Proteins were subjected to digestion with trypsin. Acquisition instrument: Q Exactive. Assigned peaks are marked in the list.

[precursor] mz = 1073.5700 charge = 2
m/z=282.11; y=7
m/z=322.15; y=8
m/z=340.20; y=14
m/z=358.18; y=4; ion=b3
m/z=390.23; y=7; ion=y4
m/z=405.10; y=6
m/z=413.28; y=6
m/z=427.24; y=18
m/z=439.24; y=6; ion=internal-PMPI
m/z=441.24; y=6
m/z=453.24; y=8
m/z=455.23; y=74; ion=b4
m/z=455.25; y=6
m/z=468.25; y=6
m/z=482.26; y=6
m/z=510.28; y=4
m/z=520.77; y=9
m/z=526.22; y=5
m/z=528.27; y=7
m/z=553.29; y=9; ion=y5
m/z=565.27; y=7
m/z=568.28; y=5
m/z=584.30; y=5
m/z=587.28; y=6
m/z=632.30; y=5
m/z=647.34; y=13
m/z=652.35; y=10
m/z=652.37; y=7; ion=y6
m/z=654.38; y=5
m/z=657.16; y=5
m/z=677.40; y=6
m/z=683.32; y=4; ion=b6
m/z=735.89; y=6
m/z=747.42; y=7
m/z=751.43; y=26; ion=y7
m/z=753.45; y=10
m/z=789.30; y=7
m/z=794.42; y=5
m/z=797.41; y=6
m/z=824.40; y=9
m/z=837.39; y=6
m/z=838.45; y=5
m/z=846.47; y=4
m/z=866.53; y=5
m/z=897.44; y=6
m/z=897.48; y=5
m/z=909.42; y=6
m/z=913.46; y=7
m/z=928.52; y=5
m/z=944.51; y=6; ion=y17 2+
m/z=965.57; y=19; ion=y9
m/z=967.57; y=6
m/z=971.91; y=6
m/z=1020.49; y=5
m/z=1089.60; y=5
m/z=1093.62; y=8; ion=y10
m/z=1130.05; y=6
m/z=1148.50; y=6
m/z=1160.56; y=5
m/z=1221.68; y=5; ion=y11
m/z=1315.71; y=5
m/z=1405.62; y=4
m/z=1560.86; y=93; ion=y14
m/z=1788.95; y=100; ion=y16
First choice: [Gln->pyro-Glu]-QFVPMPIEQQTIVVYAATK
ID confidence: 99%
Modified residues: cyclisation to pyroglutamate on the N-terminus; Chemical formula: C100H156N22O28S; Intensity explained: 53%; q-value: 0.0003; Protein: ATP synthase subunit alpha (atpA, Q96550); Position in protein: 495-513; Taxon: Chlamydomonas reinhardtii; Order not fixed by the main ion series: Q1-F2, I7-E8, T11-I12, A16-K19